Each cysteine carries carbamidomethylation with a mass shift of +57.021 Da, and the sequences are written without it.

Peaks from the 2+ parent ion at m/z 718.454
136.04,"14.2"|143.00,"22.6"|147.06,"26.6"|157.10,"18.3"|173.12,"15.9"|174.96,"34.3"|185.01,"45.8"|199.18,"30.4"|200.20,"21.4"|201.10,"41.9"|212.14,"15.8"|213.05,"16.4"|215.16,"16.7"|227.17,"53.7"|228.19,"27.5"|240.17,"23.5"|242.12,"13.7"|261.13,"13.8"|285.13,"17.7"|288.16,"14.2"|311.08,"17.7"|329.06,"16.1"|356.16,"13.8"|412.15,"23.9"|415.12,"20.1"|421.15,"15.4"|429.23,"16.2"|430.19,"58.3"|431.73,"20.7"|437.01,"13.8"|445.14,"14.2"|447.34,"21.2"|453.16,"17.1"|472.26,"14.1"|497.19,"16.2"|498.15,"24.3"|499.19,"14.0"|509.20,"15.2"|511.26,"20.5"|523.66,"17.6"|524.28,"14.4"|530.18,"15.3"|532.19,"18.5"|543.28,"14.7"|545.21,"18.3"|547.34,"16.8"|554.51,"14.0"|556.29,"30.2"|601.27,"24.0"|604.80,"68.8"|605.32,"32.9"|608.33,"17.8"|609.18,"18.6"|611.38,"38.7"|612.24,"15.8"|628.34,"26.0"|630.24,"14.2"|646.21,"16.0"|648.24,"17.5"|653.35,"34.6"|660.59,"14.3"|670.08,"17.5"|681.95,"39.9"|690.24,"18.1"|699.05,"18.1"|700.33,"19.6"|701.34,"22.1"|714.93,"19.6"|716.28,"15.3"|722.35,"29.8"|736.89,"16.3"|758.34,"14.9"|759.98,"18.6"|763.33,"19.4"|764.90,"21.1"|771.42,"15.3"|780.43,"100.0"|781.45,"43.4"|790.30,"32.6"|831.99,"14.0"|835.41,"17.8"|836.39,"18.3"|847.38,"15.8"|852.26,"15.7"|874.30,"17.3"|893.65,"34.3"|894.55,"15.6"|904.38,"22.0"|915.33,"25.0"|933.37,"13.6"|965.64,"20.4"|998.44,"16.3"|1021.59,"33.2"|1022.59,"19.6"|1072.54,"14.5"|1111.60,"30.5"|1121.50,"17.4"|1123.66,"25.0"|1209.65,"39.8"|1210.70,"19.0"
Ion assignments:
- y1 +K, 147.06
- y7, 780.43
- y8 +I, 893.65
- y8++, 447.34
- y10 +GA, 1021.59
- y10++, 511.26
- y12 +ST, 1209.65
- y12++, 605.32
- b2 +LL, 227.17
- b4 +ST, 415.12
- b5 +G, 472.26
- b6 +A, 543.28
- y2-H2O, 242.12
- a2, 199.18
- y7 13C, 781.45
- y8 13C, 894.55
- y12 13C, 1210.70
Peptide: LLSTGAIPLRPGIK, probability 99%
Chemical formula: C66H118N18O17 | Backbone bonds with an ion: 6 of 13 | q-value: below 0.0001 | Protein match: HAD-superfamily hydrolase, subfamily IA, variant 3 (Tery_4648, Q10VV6) | Protein positions: 93-106 | Taxon: Trichodesmium erythraeum | Precursor neutral mass: 1434.893 Da | Order not fixed by the main ion series: S3-T4, P8-I13

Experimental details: The analysed material came from Trichodesmium erythraeum IMS101. Recorded for this sample: strain: IMS101. The digestion used trypsin. Analysis was carried out on Orbitrap Fusion. Fragments were measured at unit resolution, so match them within 0.5 m/z.